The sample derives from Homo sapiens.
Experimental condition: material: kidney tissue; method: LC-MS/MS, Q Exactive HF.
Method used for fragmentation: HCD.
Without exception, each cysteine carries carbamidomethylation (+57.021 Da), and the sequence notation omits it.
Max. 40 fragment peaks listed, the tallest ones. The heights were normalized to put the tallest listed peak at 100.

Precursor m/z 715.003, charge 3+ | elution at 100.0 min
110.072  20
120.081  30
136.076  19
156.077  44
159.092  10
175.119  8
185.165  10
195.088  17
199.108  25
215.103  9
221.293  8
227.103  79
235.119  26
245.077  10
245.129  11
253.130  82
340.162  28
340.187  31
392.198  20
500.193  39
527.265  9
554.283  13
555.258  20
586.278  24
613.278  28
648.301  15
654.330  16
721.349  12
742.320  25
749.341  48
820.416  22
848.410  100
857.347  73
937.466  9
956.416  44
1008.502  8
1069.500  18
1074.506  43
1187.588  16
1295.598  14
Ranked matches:
1) GHPFFYVPEIVDELCSPH	0.99
PTMs: only the fixed ones
Formula: C100H139N23O28S
Monoisotopic mass: 2141.9881 Da
Bond coverage: 13 of 17
Protein match: Atypical kinase COQ8A, mitochondrial (COQ8A, Q8NI60)
Organism: Homo sapiens
Annotation: 848.410 b7; 253.130 y2; 227.103 int(PE); 857.347 y7; 749.341 b6; 956.416 y8; 156.077 y1; 1074.506 b9; 500.193 y4; 340.187 int(PEI); 120.081 imm(F); 340.162 y3; 613.278 y5; 235.119 y2-H2O; 742.320 y6; 199.108 int(PE-CO); 586.278 b5; 820.416 a7; 555.258 int(PFFY); 392.198 int(PFF); 110.072 imm(H); 136.076 imm(Y); 1069.500 y9; 195.088 b2; 654.330 int(PFFYV); 1187.588 b10; 648.301 y11(2+); 1295.598 y11; 554.283 int(PEIVD); 721.349 a6; 245.129 int(PF); 245.077 int(DE); 215.103 int(VD)